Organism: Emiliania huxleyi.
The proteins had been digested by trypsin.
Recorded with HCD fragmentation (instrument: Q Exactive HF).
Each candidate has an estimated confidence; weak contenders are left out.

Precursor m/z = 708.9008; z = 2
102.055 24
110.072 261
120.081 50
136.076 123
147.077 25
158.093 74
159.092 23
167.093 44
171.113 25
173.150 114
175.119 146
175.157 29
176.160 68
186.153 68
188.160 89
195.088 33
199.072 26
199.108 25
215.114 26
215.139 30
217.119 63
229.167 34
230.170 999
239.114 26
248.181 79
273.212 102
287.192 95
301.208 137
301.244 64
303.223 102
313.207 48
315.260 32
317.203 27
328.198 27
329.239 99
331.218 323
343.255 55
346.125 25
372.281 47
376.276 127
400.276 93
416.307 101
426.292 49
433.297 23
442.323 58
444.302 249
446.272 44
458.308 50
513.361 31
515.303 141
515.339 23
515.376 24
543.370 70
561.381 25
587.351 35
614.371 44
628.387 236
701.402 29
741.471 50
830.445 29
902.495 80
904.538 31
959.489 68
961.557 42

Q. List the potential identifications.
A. (+229.16)-AVDVSEELLGR [99%]

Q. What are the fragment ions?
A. 102.06 (imm. E) | 158.09 (y1-NH3) | 175.12 (y1) | 215.11 (y2-NH3) | 230.17 (whole tag) | 273.21 (a1) | 301.21 (b1) | 328.20 (y3-NH3) | 346.13 (internal-SEE) | 372.28 (a2) | 400.28 (b2) | 458.31 (y4) | 515.30 (b3) | 587.35 (y5) | 614.37 (b4) | 701.40 (b5) | 830.45 (b6) | 902.50 (y8) | 959.49 (b7)